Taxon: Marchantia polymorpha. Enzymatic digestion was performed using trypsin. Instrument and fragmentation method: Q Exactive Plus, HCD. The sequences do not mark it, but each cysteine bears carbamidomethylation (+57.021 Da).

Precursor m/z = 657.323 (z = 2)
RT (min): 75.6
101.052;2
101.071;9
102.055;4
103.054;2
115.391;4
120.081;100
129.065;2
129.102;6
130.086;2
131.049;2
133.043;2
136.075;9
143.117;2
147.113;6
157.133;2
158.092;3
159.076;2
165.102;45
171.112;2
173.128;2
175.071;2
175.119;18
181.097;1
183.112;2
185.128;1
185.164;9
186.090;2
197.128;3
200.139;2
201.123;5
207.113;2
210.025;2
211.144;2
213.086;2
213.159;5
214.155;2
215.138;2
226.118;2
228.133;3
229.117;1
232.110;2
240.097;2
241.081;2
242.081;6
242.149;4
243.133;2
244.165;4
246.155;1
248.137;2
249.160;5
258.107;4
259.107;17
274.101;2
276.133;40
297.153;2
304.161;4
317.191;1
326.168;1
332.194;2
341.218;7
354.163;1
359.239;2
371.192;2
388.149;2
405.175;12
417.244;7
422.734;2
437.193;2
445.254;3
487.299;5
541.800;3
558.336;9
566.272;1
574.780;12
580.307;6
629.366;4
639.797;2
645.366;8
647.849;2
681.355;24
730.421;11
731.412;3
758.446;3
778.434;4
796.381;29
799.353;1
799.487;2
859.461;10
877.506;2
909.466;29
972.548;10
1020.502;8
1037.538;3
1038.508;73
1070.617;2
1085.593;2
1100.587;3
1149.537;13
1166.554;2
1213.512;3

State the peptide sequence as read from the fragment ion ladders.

Given a precursor m/z of 657.323 and a charge of 2+, the neutral mass equals 1312.631 Da.

y series, read from the C-terminus, beginning at water plus a proton (19.018):
y1 175.119: +156.101 = R
y2 304.161: +129.042 = E
y3 417.244: +113.083 = L/I
y4 580.307: +163.063 = Y
y5 681.355: +101.048 = T
y6 796.381: +115.026 = D
y7 909.466: +113.085 = L/I
y8 1038.508: +129.042 = E
Taking the last y ion from MH+ leaves 275.13 = possibly F + Q, or K + M(+15.99)

The b ladder begins at 1.007 (a proton) and is read from the N-terminus:
b2 276.133: +275.126 = possibly F + Q, or K + M(+15.99)
b3 405.175: +129.042 = E

Together the steps give [275.126]ELDTYLER, with each open stretch written as its mass. Each L may be isoleucine.

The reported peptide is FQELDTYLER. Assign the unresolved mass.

275.126 = FQ (calculated 275.127)
Calculated mass 1312.630 Da; observed 1312.631 Da.

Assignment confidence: 99%
Assignments:
Imm-Q	101.071
Imm-E	102.055
Imm-F	120.081
Imm-Y	136.075
y1-NH3+	158.092
y1+	175.119
int LD-CO	201.123
int EL-CO	215.138
int LD	229.117
int QE-H2O	240.097
int EL	243.133
a2+	248.137
int QE	258.107
b2-NH3+	259.107
b2+	276.133
y2+	304.161
int QEL	371.192
b3-NH3+	388.149
b3+	405.175
y3+	417.244
y9-H2O++	574.780
y4+	580.307
y5+	681.355
y6+	796.381
y7+	909.466
y8-H2O+	1020.502
y8+	1038.508
y9-NH3+	1149.537